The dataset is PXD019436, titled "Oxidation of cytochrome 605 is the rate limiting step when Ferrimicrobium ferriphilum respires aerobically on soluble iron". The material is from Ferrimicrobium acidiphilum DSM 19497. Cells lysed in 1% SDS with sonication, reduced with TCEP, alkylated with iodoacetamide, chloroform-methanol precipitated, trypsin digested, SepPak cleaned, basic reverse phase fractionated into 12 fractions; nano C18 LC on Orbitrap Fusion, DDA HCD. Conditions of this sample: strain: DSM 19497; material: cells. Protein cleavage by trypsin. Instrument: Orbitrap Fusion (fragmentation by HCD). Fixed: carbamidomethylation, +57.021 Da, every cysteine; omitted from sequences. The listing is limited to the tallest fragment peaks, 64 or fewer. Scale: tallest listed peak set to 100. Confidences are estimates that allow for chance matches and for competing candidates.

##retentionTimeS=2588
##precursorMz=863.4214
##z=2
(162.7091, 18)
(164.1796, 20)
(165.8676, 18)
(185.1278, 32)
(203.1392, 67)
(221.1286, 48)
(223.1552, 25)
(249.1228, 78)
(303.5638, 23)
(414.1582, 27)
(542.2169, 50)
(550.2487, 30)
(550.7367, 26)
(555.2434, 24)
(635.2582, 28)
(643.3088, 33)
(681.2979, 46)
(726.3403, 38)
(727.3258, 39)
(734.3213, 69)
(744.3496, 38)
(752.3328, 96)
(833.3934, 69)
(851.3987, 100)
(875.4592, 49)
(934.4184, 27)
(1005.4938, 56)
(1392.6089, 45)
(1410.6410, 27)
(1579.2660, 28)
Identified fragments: 851.3987 is b8+ | 752.3328 is b7+ | 249.1228 is b2+ | 833.3934 is b8-H2O+ | 734.3213 is b7-H2O+ | 203.1392 is y2+ | 875.4592 is y9+ | 221.1286 is a2+ | 681.2979 is b6+ | 1392.6089 is b14-H2O+ | 185.1278 is y2-H2O+ | 550.2487 is b5+ | 934.4184 is b9-H2O+ | 1410.6410 is b14+
Interpretation: TFVDSMAVTANGSELAL
Confidence in the match: 90%
Other contenders: none found
PTMs: none | Calculated mass: 1724.8291 Da | Error: -0.5 ppm | Share of listed intensity explained: 61% | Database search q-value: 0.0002 | Observed mass: 1724.828 Da | Order not shown by the fragments: T1-F2, V3-S5, T9-E14, A16-L17